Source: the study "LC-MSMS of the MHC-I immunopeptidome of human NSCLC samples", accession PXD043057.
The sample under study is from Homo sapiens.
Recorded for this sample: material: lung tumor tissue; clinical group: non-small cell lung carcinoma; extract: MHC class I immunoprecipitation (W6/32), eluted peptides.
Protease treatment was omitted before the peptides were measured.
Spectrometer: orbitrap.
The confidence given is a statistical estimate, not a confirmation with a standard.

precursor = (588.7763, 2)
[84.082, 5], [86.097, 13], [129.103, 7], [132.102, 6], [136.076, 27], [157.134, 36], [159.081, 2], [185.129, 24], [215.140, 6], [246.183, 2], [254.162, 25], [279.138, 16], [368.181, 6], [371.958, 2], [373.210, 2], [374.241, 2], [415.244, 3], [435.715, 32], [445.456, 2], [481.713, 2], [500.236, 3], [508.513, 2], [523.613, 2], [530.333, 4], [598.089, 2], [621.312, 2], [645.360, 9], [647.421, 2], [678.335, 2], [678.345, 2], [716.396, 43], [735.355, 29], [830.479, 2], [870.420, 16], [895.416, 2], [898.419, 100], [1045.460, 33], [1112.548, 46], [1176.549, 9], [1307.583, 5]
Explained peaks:
86.097: L/I immonium
132.102: y1
136.076: Y immonium
215.140: y2-CH4SO
254.162: b2
279.138: y2
368.181: b7++
373.210: b3-H2O
621.312: b5
678.335: b6
735.355: b7
870.420: a8
898.419: b8
1045.460: b9
1176.549: p
Putative IDs:
1. RPHETGGYM[Oxidation]L (very high)
Modifications: oxidation on M9 | Elemental formula: C50H77N15O16S | Calculated monoisotopic mass: 1175.5393 Da | Mass error: -1.1 ppm | Matched intensity: 55% | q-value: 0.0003 | Order not shown by the fragments: R1-P2, H3-T5